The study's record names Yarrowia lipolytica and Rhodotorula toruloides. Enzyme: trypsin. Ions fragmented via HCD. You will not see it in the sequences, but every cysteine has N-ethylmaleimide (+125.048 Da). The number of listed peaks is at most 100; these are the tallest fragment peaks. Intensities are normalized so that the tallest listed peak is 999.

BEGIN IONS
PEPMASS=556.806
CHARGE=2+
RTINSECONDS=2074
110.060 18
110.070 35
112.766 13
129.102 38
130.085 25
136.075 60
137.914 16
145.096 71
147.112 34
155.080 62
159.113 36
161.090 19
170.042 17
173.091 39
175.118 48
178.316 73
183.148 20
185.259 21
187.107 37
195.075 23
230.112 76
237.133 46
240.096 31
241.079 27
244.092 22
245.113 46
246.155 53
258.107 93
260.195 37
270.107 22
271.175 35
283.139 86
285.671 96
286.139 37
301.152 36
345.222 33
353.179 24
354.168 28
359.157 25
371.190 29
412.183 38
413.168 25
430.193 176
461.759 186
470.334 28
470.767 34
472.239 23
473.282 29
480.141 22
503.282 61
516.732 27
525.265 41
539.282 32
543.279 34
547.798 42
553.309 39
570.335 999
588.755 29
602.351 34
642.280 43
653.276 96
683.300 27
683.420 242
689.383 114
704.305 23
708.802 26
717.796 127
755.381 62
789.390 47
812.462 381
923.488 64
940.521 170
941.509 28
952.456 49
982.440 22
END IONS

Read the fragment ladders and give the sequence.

The precursor, m/z 556.806 with charge state 2+, has neutral mass 1111.597 Da.

The y series goes from the C-terminus, and its starting value is water plus a proton (19.018):
y1 175.118: +156.100 = R
y2 246.155: +71.037 = A
y3 345.222: +99.067 = V
y4 473.282: +128.060 = Q
y5 570.335: +97.053 = P
y6 683.420: +113.085 = L/I
y7 812.462: +129.042 = E
y8 940.521: +128.059 = Q
Remaining mass between the last y ion and MH+: 172.08 = possibly A + T (order not shown)

b-ion series, N-terminus onward, starting at 1.007 (a proton):
b2 173.091: +172.084 = possibly A + T (order not shown)
b3 301.152: +128.061 = Q
b4 430.193: +129.041 = E
b5 543.279: +113.086 = L/I

Sequence with mass gaps: [gap 172.084]QELPQVAR. Read L as L or I.

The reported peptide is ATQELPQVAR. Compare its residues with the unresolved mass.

172.084: AT, 172.085 by calculation
Whole peptide: calculated 1111.599 Da, measured 1111.597.

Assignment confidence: almost certain
Fragment matches: a2 = 145.10 | b2-H2O = 155.08 | b2 = 173.09 | y1 = 175.12 | internal-TQ = 230.11 | internal-QE-H2O = 240.10 | y2 = 246.16 | internal-QE = 258.11 | b3-H2O = 283.14 | y5^2+ = 285.67 | b3 = 301.15 | y3 = 345.22 | internal-QEL-H2O = 353.18 | internal-TQE = 359.16 | internal-QEL = 371.19 | b4-H2O = 412.18 | b4-NH3 = 413.17 | b4 = 430.19 | y8-H2O^2+ = 461.76 | y8^2+ = 470.77 | internal-TQEL = 472.24 | y4 = 473.28 | b5-H2O = 525.27 | b5 = 543.28 | p-H2O^2+ = 547.80 | y5-NH3 = 553.31 | y5 = 570.34 | y6 = 683.42 | y7 = 812.46 | y8-NH3 = 923.49 | y8 = 940.52